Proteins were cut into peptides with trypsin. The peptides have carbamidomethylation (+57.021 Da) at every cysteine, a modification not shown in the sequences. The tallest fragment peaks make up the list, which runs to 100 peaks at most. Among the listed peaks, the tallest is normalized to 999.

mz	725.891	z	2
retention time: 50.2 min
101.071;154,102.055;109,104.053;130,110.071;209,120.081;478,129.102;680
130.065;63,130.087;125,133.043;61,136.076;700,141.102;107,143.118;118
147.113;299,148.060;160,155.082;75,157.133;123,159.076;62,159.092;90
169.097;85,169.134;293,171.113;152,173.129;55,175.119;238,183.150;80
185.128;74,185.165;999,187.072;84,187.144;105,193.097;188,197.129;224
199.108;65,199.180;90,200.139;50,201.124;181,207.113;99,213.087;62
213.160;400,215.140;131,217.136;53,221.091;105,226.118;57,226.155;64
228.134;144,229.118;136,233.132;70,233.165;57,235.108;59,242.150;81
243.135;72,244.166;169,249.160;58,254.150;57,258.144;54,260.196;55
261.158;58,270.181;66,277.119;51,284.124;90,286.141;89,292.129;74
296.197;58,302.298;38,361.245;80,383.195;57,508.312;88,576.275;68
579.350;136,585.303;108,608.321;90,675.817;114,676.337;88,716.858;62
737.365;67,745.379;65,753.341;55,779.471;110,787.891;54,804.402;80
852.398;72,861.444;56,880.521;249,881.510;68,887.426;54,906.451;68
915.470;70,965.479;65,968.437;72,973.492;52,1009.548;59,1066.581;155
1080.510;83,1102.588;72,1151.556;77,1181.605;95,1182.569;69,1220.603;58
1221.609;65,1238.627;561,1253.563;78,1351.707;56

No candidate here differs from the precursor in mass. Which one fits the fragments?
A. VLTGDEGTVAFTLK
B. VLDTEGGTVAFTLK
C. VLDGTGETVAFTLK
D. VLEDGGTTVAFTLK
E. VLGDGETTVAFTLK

E; VLGDGETTVAFTLK. Per candidate, the matched b and y ions number 9 for A, 9 for B, 10 for C, 10 for D and 14 for E.

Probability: 0.99
Peak annotations:
102.055 immonium E
120.081 immonium F
129.102 y1-18
130.087 y1-17
147.113 y1
185.165 a2
213.160 b2
260.196 y2
270.181 b3
286.141 LGD internal
361.245 y3
508.312 y4
579.350 y5
779.471 y7
880.521 y8
1009.548 y9
1066.581 y10
1181.605 y11
1221.609 y12-17
1238.627 y12
1351.707 y13